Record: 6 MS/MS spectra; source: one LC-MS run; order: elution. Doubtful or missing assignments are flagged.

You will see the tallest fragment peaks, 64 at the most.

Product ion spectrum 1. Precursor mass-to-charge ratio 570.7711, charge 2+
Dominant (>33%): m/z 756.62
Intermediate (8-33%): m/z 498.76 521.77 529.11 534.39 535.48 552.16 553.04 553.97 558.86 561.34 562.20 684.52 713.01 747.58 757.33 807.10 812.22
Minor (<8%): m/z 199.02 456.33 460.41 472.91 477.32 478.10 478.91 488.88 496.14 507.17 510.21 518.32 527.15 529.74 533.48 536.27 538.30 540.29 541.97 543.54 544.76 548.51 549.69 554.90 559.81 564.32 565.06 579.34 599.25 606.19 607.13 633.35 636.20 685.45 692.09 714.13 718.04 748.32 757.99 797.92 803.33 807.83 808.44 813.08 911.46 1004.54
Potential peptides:
* LDYDVGGSSAR picked at isotope +1 (confidence 99%)
Annotation: y5 477.32; y6 534.39; y7 633.35; y8 748.32; y9 911.46; b4 507.17; b5 606.19; b8 807.10; precursor-H2O++ 561.34; b5 isotope 607.13

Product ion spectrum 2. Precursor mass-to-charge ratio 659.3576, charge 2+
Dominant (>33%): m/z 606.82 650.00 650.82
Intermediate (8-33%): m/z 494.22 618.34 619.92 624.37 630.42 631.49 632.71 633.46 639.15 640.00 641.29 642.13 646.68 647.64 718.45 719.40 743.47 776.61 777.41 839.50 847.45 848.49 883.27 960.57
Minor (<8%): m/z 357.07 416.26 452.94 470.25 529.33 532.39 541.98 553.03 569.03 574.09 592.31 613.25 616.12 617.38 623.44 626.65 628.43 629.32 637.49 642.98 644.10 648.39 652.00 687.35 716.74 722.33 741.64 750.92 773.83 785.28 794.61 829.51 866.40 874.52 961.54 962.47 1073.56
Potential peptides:
* QDILETESLLR picked at isotope +1 (confidence 75%)
* none of these (confidence 25%)
Annotation: y5 617.38; y6 718.45; y7 847.45; y8 960.57; y9 1073.56; b3 357.07; precursor-H2O++ 650.00; y8 isotope 961.54

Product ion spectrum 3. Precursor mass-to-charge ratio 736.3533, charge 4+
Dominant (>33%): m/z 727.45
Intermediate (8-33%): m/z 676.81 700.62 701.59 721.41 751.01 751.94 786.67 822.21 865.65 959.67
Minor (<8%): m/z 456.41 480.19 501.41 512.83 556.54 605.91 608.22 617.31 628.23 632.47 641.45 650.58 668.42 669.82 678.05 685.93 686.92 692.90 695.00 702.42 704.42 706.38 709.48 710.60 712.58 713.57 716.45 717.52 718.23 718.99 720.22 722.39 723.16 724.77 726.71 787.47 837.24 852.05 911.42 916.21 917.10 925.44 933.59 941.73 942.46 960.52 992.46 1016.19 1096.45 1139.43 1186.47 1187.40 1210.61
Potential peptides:
* NAHLSDIC(cam)ISTSAAPTYFPAHYFTTR picked at isotope +1 (confidence 90%)
Annotation: y8 992.46; y9 1139.43; y12++ 751.01; y13++ 786.67; y14++ 822.21; y15++ 865.65; y17++ 959.67; b8 911.42; b14++ 721.41; b13-H2O++ 676.81

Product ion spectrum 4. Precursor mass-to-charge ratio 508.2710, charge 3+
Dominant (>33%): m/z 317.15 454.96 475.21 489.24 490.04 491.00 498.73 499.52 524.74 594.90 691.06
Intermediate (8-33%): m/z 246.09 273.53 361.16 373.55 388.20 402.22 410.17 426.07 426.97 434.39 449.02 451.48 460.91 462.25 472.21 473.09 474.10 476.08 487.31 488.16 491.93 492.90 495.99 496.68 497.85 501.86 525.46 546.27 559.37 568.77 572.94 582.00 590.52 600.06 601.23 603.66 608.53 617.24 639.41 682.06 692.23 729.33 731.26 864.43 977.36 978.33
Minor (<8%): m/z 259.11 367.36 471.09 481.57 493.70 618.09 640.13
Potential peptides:
* AAFAGLDAFLASAAAR (confidence 99%)
Annotation: y2 246.09; y3 317.15; y4 388.20; y5 475.21; y6 546.27; y10++ 496.68; y12++ 582.00; y13++ 617.24; y14++ 691.06; b4 361.16; b9 864.43; b10++ 489.24; b11++ 524.74; b12++ 568.77; b14++ 639.41; b12-H2O++ 559.37; b13-H2O++ 594.90; y5 isotope 476.08

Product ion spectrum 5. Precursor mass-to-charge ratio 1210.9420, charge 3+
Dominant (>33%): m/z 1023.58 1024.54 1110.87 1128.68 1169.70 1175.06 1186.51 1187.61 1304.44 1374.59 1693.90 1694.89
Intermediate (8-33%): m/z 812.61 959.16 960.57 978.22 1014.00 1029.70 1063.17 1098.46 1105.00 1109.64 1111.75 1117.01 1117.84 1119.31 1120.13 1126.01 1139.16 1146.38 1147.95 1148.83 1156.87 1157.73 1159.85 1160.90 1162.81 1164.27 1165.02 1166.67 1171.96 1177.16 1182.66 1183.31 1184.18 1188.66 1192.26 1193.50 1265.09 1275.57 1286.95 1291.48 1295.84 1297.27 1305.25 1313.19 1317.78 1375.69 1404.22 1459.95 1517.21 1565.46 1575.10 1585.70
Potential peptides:
* LADLENFRPEEGTILANATSLGMYPNVDGTPVPK picked at isotope +1 (confidence 80%)
* none of these (confidence 20%)
Annotation: y10 1023.58; y11 1186.51; y12 1317.78; y13 1374.59; y31+++ 1110.87; b14 1585.70; b18++ 978.22; b21++ 1128.68; b24++ 1304.44; b32++ 1693.90; b20-H2O++ 1063.17; y10 isotope 1024.54; y11 isotope 1187.61; y13 isotope 1375.69

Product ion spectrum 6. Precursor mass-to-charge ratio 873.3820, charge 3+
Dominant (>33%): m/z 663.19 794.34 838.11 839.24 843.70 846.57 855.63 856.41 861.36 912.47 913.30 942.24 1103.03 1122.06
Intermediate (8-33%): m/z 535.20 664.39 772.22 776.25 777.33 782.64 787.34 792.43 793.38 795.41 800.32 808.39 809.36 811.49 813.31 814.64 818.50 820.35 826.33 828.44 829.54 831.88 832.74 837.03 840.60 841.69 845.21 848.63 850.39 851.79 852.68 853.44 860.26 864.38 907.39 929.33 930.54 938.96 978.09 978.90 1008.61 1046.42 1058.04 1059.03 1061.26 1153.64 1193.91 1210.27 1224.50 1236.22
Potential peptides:
* AVSGVSSDDLEDDYEQIMQC(cam)VEK picked at isotope +1 (confidence 90%)
Annotation: y4 535.20; y5 663.19; y6 794.34; y7 907.39; y13++ 843.70; b16++ 855.63; b17++ 912.47; b18++ 978.09; b20++ 1122.06; b22++ 1236.22; y6-H2O 776.25; b9-H2O 800.32; y6-H2O isotope 777.33; y6 isotope 795.41

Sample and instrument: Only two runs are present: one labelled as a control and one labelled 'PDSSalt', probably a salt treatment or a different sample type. Digestion was done with trypsin. Fragmentation was done with CID. Fragment m/z values are accurate only to about 0.5.